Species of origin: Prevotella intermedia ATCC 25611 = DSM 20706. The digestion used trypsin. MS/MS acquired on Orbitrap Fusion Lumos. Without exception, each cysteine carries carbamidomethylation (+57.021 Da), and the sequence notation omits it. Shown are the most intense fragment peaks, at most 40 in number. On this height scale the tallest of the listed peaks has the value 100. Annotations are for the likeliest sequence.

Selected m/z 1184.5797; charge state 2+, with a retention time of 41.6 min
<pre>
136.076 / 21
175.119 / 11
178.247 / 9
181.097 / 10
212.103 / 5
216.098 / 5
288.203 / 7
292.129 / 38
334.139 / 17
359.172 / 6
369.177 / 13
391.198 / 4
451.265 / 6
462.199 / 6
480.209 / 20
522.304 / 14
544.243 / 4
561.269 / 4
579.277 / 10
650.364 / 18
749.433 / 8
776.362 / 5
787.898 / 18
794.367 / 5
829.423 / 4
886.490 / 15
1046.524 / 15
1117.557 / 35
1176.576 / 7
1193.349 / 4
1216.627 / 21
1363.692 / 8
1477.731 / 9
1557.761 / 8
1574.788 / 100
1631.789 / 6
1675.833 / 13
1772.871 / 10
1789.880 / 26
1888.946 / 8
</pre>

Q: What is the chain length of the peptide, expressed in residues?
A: 20 residues in total.

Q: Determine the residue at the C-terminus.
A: R, arginine.

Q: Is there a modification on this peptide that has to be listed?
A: No.

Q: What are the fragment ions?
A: {"136.076": "Y immonium", "175.119": "y1", "212.103": "internal PN", "216.098": "internal NT", "288.203": "y2", "292.129": "internal YQ", "334.139": "b3-H2O", "359.172": "internal PNF", "391.198": "internal YQV", "451.265": "y3", "462.199": "b4-H2O", "480.209": "b4", "522.304": "y4", "561.269": "b5-H2O", "579.277": "b5", "650.364": "y5", "749.433": "y6", "776.362": "b7-H2O", "787.898": "y13 2+", "794.367": "b7", "829.423": "y14-H2O 2+", "886.490": "y7", "1046.524": "y8", "1117.557": "y9", "1216.627": "y10", "1363.692": "y11", "1477.731": "y12", "1557.761": "y13-NH3", "1574.788": "y13", "1675.833": "y14", "1789.880": "y15", "1888.946": "y16"}

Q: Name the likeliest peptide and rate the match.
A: STYQVNTPNFVACHVQAYLR [0.99]

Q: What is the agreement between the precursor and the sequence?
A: The error is +0.8 ppm relative to the theoretical m/z of 1184.5788.

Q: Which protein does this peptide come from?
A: Pyruvate:ferredoxin (Flavodoxin) oxidoreductase (nifJ, A0A2M8TLQ2), residues 478 to 497 (not unique: other genes encoding it, 2).

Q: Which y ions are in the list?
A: y1, y2, y3, y4, y5, y6, y7, y8, y9, y10, y11, y12, y13, y14, y15 and y16.

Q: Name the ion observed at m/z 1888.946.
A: The peak at m/z 1888.946 belongs to y16, i.e. the last 16 residues (VNTPNFVACHVQAYLR), charge 1+.